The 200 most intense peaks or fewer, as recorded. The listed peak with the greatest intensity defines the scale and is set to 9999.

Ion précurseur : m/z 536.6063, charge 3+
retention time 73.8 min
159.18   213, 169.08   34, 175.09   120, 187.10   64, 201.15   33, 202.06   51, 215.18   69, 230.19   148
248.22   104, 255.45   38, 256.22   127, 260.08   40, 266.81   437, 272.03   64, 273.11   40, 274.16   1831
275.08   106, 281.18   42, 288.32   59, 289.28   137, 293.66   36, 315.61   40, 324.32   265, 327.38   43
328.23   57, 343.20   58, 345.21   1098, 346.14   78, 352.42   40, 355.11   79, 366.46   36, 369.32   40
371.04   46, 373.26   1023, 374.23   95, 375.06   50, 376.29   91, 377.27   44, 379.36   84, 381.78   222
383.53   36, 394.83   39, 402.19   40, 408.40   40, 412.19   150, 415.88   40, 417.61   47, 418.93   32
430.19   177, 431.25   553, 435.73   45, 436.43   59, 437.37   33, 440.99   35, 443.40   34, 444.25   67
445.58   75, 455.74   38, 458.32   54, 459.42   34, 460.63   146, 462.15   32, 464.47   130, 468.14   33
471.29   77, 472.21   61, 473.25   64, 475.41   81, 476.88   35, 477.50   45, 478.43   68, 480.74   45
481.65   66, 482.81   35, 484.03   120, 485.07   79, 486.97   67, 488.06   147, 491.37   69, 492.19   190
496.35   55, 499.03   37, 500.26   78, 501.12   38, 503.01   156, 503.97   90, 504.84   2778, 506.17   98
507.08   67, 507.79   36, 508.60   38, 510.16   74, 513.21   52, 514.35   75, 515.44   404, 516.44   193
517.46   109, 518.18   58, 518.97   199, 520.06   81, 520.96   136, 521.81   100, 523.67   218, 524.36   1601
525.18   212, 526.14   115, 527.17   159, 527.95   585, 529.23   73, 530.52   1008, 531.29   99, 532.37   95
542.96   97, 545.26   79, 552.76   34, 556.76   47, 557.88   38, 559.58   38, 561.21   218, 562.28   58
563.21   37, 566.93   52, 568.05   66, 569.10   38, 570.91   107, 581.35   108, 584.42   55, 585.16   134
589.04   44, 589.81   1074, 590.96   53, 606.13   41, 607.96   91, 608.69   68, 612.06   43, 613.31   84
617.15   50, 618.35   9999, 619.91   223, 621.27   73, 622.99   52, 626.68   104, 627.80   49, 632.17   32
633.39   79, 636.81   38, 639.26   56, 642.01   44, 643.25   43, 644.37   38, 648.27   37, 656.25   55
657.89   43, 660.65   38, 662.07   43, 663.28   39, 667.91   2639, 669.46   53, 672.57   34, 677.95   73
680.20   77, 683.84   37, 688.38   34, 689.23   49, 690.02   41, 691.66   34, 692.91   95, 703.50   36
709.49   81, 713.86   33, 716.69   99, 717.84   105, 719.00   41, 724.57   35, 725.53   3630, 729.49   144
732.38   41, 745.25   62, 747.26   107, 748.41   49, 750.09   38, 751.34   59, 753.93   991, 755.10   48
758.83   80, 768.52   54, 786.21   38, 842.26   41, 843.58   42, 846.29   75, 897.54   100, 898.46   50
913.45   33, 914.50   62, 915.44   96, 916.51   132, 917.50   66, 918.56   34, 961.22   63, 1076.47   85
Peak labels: y2 2+ +K(+229.16)R = 266.81, y3 2+ +D = 324.32, y4 2+ +D = 381.78, y5 2+ +V = 431.25, y6 2+ +W = 524.36, y7 2+ +M = 589.81, y8 2+ +G = 618.35, y9 2+ +V = 667.91, y10 2+ +D = 725.53, y11 2+ +G = 753.93, b3 +TGD = 274.16, b4 +V = 373.26, b6 +GM = 561.21, a4 = 345.21, b4 iso1 = 374.23, b6 iso1 = 562.28
Best match: TGDVGMWVDDK(+229.16)R
Conf.: 99%
Molecular formula: C66[13C]4H111N18[15N]O22S
Monoisotopic mass: 1606.7976 Da
Matched intensity: 59%
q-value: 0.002
Species: Paratrimastix pyriformis
Residues whose order the peaks leave open: K11-R12

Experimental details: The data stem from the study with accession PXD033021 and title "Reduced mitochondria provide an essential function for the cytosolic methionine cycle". The biological source of the sample is Paratrimastix pyriformis. Sample conditions: material: cells; tmt channels: differential centrifugation subcellular fractions (LOPIT). Proteins were subjected to digestion with trypsin. Fragmentation: CID; instrument: Orbitrap Fusion. Low-resolution MS/MS; allow 0.5 m/z on fragment masses.